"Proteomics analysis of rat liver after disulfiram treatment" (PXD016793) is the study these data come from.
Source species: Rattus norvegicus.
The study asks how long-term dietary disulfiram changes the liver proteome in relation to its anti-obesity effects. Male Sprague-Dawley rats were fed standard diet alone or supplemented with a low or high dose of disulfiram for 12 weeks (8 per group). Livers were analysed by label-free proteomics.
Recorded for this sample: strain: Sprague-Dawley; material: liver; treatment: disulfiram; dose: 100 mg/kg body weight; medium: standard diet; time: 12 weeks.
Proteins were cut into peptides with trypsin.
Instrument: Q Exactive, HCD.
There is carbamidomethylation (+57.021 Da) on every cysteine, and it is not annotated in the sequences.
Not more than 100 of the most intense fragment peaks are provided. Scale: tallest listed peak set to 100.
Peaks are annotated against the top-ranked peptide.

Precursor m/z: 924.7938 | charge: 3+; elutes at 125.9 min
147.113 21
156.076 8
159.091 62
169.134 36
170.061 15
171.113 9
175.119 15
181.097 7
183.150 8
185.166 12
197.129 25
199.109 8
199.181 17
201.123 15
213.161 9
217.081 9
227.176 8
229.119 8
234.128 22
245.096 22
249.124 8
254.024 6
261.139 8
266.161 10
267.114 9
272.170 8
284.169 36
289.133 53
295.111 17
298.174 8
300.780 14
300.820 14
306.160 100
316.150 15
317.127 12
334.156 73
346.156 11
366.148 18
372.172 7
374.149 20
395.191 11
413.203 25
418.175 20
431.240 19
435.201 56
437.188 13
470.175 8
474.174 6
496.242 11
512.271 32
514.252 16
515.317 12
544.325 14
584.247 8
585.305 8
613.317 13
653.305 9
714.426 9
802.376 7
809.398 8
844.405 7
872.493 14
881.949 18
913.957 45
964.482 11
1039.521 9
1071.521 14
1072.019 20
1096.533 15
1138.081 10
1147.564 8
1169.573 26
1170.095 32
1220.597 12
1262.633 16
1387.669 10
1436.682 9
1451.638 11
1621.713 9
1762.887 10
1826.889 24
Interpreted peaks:
147.113: y1
159.091: immonium W
169.134: PV-28 internal
171.113: AV internal
197.129: PV internal
201.123: EV-28 internal
217.081: SE internal
229.119: EV internal
249.124: FT internal
266.161: y2-18
284.169: y2
298.174: TPV internal
306.160: a2
316.150: b2-18
334.156: b2
413.203: PVSE internal
431.240: y3
435.201: b3
512.271: PVSEV internal
514.252: b4-18
544.325: y4
613.317: b5-18
714.426: y6
872.493: y8
881.949: y17-64^2+
913.957: y17^2+
1039.521: y20-64^2+
1071.521: y20^2+
1072.019: y20^2+ isotope
1169.573: y22^2+
1262.633: y12
1762.887: y17-64
1826.889: y17
Possible peptides:
1. WFTPVSEVPLCGHATM[+15.9949]ASAAVLFHK, 90%
Modifications: oxidation on M16
Matched intensity: 57%
Backbone bonds with an ion: 11 of 24
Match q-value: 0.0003